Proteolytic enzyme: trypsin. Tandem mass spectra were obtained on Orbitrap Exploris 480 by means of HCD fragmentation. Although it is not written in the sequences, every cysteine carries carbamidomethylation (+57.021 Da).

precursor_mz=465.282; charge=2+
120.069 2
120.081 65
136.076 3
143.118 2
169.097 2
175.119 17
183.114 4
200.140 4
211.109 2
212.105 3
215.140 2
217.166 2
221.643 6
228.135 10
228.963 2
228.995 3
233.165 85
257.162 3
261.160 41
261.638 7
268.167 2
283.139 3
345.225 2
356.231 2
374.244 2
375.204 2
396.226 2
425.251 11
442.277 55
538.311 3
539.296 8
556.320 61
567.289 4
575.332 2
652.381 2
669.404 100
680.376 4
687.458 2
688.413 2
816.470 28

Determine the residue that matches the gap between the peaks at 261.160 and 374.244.
The two peaks differ by 113.084; this matches leucine or isoleucine (L/I), residue mass 113.084.

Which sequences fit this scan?
LFINPAVR
Estimated confidence: secure, 99%
Not ruled out: -

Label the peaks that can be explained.
120.081 (imm(F)), 169.097 (internal PA), 175.119 (y1), 200.140 (internal IN-CO), 212.105 (internal NP), 221.643 (y4++), 228.135 (internal IN), 233.165 (a2), 257.162 (y2-NH3), 261.160 (b2), 268.167 (internal PAV), 283.139 (internal NPA), 345.225 (y3), 356.231 (b3-H2O), 374.244 (b3), 375.204 (internal FIN), 396.226 (internal INPA), 425.251 (y4-NH3), 442.277 (y4), 539.296 (y5-NH3), 556.320 (y5), 652.381 (y6-NH3), 669.404 (y6), 816.470 (y7)

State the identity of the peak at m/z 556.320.
m/z 556.320 is labelled y5, which refers to the last 5 residues (NPAVR), charge 1+.

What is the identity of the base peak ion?
Ion: y6. m/z: 669.404. Corresponds to the last 6 residues (INPAVR), charge 1+.

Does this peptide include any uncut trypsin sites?
No missed sites.

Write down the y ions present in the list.
y1, y3, y4, y5, y6 and y7.